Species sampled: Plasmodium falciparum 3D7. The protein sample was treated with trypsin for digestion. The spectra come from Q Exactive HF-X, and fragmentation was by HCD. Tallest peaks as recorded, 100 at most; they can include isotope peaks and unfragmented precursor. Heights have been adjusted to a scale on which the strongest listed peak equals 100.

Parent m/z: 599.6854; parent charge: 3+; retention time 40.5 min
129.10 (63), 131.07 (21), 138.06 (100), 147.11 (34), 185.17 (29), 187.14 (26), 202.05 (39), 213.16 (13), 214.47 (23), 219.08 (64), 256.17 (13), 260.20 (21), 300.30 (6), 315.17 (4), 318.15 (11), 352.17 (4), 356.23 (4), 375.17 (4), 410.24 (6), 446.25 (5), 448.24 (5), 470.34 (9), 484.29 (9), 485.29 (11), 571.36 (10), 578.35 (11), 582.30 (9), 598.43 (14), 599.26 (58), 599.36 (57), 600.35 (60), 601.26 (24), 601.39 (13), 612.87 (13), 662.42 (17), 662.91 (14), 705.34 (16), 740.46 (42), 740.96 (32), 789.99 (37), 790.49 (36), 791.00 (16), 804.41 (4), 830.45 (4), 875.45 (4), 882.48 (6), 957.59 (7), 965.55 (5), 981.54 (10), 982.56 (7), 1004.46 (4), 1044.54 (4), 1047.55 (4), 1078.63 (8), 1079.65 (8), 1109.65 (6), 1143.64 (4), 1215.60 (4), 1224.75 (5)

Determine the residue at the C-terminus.
The residue is lysine (K).

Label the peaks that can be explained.
y1-18 (129.10); y1 (147.11); y3^2+ (187.14); b2 (219.08); internal VGV (256.17); y2 (260.20); b3 (318.15); b4 (375.17); b5-64 (410.24); y4 (470.34); prec-64^3+ (578.35); y12^2+ (612.87); y13^2+ (662.42); y13^2+ isotope (662.91); y15^2+ (740.46); y15^2+ isotope (740.96); y16^2+ (789.99); y16^2+ isotope (790.49); y16^2+ 2nd isotope (791.00); y12 (1224.75)

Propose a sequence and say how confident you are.
AM[Oxidation]VGVVGAGGRIDKPILK
Confidence: very strong, 99%

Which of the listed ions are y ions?
y1, y2, y3, y4, y12, y13, y15 and y16.